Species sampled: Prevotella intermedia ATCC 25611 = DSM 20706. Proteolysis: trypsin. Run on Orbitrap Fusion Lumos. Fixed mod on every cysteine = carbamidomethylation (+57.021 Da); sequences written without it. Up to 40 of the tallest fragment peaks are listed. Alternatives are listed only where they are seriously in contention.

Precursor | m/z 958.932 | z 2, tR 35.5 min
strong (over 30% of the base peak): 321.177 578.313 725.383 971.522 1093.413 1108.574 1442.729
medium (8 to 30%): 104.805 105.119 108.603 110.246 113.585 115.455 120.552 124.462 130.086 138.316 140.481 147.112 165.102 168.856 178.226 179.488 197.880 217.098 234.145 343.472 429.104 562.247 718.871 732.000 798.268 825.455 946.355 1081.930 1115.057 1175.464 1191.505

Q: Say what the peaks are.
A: y1 = 147.112 | y2 = 234.145 | y3 = 321.177 | y6 = 578.313 | y7 = 725.383 | y9 = 971.522 | y10 = 1108.574 | b9 = 1093.413 | y1-NH3 = 130.086 | b10-NH3 = 1175.464

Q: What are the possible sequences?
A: FCSADNNHFVFTGVSSK - high

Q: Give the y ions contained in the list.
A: y1, y2, y3, y6, y7, y9 and y10.